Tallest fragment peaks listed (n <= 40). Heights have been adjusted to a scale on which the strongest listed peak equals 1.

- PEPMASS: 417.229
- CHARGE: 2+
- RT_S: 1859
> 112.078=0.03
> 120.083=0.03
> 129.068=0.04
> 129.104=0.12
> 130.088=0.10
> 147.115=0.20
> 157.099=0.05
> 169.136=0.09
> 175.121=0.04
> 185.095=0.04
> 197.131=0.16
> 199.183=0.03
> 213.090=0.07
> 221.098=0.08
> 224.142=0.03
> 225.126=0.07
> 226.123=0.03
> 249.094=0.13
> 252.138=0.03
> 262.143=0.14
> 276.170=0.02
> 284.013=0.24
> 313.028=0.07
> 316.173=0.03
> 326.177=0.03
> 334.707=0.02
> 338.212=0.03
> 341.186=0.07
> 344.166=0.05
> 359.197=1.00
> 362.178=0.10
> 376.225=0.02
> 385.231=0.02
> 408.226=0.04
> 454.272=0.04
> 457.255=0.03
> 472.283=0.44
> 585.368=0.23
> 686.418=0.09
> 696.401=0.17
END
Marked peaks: 147.115 y1 | 262.143 y2 | 359.197 y3 | 472.283 y4 | 585.368 y5 | 686.418 y6 | 249.094 b2 | 362.178 b3 | 129.104 y1-H2O | 130.088 y1-NH3 | 341.186 y3-H2O | 454.272 y4-H2O | 334.707 y6-H2O^2+ | 185.095 b2-CH4SO | 344.166 b3-H2O | 457.255 b4-H2O | 221.098 a2 | 385.231 precursor-CH4SO^2+ | 408.226 precursor-H2O^2+ | 213.090 PD internal | 326.177 LPD internal
Peptide: M[Oxidation]TILPDK, 99%
PTMs: oxidation on M1
Theoretical neutral mass: 832.4364 Da
Share of listed intensity explained: 71%
Taxon: Homo sapiens
Order not fixed by the main ion series: none

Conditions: The analysed material came from Homo sapiens. Enzyme used for proteolysis: trypsin. Fragmentation by HCD.